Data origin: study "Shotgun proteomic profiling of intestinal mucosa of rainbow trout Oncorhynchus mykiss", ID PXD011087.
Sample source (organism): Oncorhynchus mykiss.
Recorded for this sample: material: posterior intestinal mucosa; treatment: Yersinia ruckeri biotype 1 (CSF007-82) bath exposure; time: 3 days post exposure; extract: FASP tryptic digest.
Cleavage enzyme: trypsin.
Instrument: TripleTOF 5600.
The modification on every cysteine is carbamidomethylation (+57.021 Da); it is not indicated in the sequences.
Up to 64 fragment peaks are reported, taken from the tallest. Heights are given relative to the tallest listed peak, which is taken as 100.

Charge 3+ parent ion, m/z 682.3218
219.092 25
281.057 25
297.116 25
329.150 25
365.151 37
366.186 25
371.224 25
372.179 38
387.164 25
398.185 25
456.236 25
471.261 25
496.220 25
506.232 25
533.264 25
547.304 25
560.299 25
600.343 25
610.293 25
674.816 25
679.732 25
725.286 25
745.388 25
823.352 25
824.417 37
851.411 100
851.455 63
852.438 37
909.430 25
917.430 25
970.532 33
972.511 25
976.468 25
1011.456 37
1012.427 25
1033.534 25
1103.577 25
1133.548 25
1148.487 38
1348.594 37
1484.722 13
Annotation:
  456.236 y4
  851.411 y9
  1011.456 y10 +C
  506.232 y10++
  1148.487 y11 +H
  1348.594 y13 +TV
  917.430 y16++ +WWI
  398.185 b3 +NPW
  674.816 b11++
  496.220 y5-NH3
Matches:
1) NPWWITVHCPGSPGHGSR [0.90]
PTMs: only the fixed ones
Formula: C91H129N29O24S
Monoisotopic mass: 2043.9486 Da
Precursor mass error: -2.5 ppm
Bonds covered: 8 of 17
Measured neutral mass: 2043.944 Da
Residues whose order the peaks leave open: N1-P2, W4-I5, T6-V7, P10-G11, S12-G14, H15-R18